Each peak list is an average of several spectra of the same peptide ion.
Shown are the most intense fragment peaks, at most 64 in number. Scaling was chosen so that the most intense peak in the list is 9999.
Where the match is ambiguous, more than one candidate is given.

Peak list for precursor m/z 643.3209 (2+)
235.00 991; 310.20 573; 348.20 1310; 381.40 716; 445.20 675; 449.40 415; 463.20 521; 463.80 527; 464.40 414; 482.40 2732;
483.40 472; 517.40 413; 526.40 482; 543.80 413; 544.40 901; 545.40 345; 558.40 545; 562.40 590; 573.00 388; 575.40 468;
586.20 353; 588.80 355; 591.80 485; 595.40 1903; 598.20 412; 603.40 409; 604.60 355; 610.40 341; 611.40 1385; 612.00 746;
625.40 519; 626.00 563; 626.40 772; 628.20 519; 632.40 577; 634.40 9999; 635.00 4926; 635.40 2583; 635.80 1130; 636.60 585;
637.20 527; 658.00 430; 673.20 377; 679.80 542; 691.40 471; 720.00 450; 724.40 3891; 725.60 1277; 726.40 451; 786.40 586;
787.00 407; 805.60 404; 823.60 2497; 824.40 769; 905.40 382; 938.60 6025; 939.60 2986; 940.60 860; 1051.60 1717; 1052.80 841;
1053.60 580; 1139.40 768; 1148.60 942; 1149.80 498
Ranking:
#1 M[Oxidation]SLDVEITAYK - near certain
Modified residues: oxidation on M1; Chemical formula: C56H92N12O20S; Monoisotopic mass: 1284.6272 Da; Residues whose order the peaks leave open: M1-S2, Y10-K11
Fragment assignments: precursor-H2O++ (634.40), y8 (938.60), y6 (724.40), y8 isotope (939.60), y4 (482.40), y7 (823.60), y5 (595.40), y9 (1051.60), b3 (348.20), y6 isotope (725.60), b2 (235.00), b5-H2O (544.40), y7 isotope (824.40), y3 (381.40), b4-H2O (445.20), b5 (562.40), b7-H2O (786.40), y2 (310.20), b4 (463.20), y4 isotope (483.40), b6 (691.40), y7-H2O (805.60), b8 (905.40), b6-H2O (673.20), b5-H2O isotope (545.40)

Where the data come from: Sample: Danio rerio. Peptide fragmentation: CID. The fragment scans are low resolution (about ±0.5 m/z).